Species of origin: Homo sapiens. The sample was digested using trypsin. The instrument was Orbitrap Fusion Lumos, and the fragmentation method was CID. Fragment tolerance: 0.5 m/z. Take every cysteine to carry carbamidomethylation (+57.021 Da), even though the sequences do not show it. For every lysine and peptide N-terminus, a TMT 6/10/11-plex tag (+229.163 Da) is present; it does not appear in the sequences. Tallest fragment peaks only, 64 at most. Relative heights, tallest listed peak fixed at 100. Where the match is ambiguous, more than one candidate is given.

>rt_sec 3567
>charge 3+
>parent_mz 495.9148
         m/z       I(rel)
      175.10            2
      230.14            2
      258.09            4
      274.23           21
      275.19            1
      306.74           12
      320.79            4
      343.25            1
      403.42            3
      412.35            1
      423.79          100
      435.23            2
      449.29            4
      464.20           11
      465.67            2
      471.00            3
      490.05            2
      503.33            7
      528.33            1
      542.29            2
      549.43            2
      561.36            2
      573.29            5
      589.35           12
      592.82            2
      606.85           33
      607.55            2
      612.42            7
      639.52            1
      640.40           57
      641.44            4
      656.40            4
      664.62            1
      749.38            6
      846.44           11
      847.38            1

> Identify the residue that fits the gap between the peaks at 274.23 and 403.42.
Gap 129.19: glutamate (E), residue mass 129.04.

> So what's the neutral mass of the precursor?
By the relation M = (m/z − 1.00728) × 3, M is 1484.723 Da.

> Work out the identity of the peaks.
y2 274.23 | y3 403.42 | y4 589.35 | y5 749.38 | y6 846.44 | y6 2+ 423.79 | b1 343.25 | b2 503.33 | b3 640.40 | b3 2+ 320.79 | b5 2+ 449.29 | b6 2+ 542.29 | b7 2+ 606.85 | b8 2+ 656.40 | a3 612.42 | b3 isotope 641.44 | y6 isotope 847.38

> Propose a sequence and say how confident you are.
LCHPCWEVR 99%

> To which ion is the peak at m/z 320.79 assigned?
The signal at m/z 320.79 corresponds to b3 2+, namely the first 3 residues (LCH), charge 2+.

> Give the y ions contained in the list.
y2, y3, y4, y5 and y6.

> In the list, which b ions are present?
b1, b2, b3, b5, b6, b7 and b8.